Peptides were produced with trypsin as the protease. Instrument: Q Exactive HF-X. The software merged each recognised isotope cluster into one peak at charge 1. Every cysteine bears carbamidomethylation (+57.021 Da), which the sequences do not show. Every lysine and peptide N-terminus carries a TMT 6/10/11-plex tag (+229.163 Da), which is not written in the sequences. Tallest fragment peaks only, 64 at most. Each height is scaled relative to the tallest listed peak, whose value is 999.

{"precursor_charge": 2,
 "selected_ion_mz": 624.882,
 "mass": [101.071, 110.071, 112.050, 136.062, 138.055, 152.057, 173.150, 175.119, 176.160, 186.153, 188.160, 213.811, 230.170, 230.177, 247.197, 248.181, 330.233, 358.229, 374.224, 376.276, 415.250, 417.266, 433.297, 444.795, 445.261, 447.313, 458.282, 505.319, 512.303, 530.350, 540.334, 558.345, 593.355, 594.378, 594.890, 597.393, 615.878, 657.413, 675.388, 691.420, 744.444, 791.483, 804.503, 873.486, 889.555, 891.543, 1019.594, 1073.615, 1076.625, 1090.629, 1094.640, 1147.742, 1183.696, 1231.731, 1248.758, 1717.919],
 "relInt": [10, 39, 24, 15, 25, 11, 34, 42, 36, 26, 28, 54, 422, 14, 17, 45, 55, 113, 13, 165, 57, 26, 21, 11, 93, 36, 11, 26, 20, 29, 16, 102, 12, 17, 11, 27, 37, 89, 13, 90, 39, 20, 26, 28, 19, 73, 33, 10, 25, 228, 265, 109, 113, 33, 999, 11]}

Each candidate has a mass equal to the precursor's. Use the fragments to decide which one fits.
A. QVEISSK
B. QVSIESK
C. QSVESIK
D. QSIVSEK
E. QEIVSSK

It's D: QSIVSEK. The matched b and y ions number 4 for A, 5 for B, 6 for C, 11 for D and 4 for E.

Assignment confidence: 0.99
What each peak is: 1248.758 parent, 230.170 cleaved tag, 376.276 y1, 358.229 b1, 558.345 b3, 445.261 b2, 691.420 y4, 657.413 b4, 891.543 y6, 330.233 a1, 744.444 b5, 615.878 parent-H2O++, 530.350 a3, 873.486 b6, 505.319 y2, 417.266 a2, 804.503 y5, 540.334 b3-H2O, 101.071 Imm-Q